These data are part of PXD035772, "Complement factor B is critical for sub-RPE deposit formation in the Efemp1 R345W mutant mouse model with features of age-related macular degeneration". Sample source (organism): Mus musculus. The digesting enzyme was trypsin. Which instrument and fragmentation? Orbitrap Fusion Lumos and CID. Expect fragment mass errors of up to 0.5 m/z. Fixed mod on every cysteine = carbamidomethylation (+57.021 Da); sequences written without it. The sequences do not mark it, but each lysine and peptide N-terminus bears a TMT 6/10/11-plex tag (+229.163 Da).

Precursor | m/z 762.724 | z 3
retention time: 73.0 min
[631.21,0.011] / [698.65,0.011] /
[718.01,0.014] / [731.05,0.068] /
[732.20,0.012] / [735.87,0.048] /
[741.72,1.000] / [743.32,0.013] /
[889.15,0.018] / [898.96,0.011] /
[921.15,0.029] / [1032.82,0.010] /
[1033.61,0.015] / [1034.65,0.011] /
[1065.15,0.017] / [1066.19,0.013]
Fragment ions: [(921.15, "b16^2")]
Putative IDs:
1) NM[+15.9949]GPRPGAPSQGLFGQPSSR	90%
Modifications: oxidation on M2
Molecular formula: C94[13C]4H157N30[15N]O30S
Monoisotopic mass: 2285.1538 Da
Intensity explained: 2%
Bonds covered: 1 of 19
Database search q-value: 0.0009
Neutral mass: 2285.150 Da
Order taken from the database: N1-Q16, P17-R20